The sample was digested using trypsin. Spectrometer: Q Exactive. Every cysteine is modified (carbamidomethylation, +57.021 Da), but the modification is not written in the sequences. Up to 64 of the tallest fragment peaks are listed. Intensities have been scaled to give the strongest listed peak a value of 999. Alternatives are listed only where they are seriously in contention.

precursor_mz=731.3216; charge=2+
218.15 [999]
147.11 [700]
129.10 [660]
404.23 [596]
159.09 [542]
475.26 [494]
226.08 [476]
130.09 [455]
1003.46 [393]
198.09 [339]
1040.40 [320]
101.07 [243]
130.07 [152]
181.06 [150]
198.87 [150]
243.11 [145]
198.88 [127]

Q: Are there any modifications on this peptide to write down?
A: No modification to report.

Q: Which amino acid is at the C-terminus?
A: The residue is lysine (K).

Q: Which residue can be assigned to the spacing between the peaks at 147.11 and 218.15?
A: The gap amounts to 71.04; the matching residue is alanine (A) at residue mass 71.04.

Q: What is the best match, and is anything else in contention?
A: QNTDGNNNEAWAK
Assignment confidence: near certain

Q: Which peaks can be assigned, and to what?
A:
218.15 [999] y2
147.11 [700] y1
129.10 [660] y1-H2O
404.23 [596] y3
159.09 [542] immonium W
475.26 [494] y4
226.08 [476] b2-NH3
130.09 [455] y1-NH3
1003.46 [393] y9
198.09 [339] n/a
1040.40 [320] b10-H2O
101.07 [243] a1
130.07 [152] n/a
181.06 [150] n/a
198.87 [150] n/a
243.11 [145] b2
198.88 [127] n/a

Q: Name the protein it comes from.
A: Lactotransferrin (LTF, P02788), residues 571 to 583; number of other genes with the same peptide: 1.

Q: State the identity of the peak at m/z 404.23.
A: The m/z 404.23 peak is y3, meaning the last 3 residues (WAK), charge 1+.